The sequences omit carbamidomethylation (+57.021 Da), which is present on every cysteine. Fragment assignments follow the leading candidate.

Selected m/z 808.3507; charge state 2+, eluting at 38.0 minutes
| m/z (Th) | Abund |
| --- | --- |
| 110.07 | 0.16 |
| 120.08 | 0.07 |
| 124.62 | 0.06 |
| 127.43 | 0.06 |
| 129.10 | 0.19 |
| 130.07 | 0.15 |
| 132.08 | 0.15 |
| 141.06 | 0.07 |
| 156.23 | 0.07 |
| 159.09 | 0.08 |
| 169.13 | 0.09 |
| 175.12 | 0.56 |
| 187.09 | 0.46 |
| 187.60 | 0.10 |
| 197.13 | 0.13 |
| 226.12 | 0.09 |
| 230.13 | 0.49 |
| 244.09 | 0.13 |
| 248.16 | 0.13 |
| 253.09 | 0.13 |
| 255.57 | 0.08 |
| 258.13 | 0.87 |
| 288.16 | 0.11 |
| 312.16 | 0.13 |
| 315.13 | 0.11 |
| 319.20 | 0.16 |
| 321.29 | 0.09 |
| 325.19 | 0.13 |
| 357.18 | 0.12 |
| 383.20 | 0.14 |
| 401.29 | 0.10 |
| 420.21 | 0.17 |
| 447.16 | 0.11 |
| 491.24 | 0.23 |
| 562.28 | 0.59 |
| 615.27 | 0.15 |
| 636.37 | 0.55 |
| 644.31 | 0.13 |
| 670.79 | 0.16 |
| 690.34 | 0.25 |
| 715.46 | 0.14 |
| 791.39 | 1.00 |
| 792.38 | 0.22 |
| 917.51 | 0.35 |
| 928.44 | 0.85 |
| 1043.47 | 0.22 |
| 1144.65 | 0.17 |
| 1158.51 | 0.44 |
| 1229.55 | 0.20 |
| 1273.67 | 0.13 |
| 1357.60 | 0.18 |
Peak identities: 175.12 y1; 420.21 y4; 491.24 y5; 562.28 y6; 690.34 y7; 791.39 y8; 928.44 y9; 1043.47 y10; 1158.51 y11; 1229.55 y12; 615.27 y12 2+; 258.13 b2; 670.79 y13-H2O 2+; 230.13 a2; 253.09 int(DH); 110.07 Imm-H; 159.09 Imm-W
Candidate: AWEAN[Deamidated]DHTQAAGGMR
P(correct): 99%
Mods: deamidation on N5 | Formula: C66H98N22O24S | Precursor mass error: +1.4 ppm | Cleavages seen: 11 of 14

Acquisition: Species: Homo sapiens. Fragmentation by HCD.